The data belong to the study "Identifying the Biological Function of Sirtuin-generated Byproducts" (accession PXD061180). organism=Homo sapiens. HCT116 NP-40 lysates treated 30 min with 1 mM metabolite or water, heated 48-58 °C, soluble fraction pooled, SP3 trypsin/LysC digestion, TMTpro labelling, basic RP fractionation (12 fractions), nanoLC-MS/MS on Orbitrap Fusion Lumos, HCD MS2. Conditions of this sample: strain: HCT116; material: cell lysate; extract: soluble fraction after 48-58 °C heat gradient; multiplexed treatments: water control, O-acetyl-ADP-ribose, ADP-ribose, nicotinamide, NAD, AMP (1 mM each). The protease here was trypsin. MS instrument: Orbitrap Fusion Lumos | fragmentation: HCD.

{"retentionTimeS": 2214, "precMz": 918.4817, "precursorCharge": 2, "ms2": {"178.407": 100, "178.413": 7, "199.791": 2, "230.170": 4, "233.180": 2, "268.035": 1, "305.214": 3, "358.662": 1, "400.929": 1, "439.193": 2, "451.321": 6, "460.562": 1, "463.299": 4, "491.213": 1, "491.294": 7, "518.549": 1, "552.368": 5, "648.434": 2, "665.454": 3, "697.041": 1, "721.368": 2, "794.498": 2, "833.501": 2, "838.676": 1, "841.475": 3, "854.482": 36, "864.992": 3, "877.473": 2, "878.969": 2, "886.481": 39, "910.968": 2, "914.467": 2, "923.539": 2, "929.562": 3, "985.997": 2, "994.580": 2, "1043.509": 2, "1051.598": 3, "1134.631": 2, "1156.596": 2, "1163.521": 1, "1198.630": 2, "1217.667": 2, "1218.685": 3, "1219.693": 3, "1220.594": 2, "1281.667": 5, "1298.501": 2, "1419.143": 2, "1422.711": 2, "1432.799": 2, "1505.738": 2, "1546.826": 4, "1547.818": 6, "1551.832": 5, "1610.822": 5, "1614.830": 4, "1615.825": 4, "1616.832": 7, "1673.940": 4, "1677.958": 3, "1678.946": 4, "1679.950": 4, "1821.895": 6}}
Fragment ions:
y1: 451.32
y2: 552.37
y3: 665.45
y4: 794.50
y5: 923.54
y6: 994.58
y7: 1051.60
y8: 1198.63
b1: 491.29
y8-CH4SO: 1134.63
y9-CH4SO: 1281.67
b3-CH4SO: 721.37
b8-CH4SO: 1220.59
a1: 463.30
precursor-CH4SO^2+: 886.48
tag ion: 305.21
Peptide: [TMTpro]-WM[Oxidation]M[Oxidation]GAEELTK[TMTpro] - 0.90
PTMs: a TMTpro tag on the N-terminus, oxidation on M2, oxidation on M3 and a TMTpro tag on K10; Chemical formula: C68[13C]14H132N14[15N]4O24S2; Monoisotopic mass: 1834.9454 Da; Error: +1.9 ppm; Share of listed intensity explained: 25%; Backbone bonds with an ion: 9 of 9; From protein: Receptor-type tyrosine-protein phosphatase F (PTPRF, P10586); Position in protein: 265-274; Protein's organism: Homo sapiens; Neutral mass: 1834.949 Da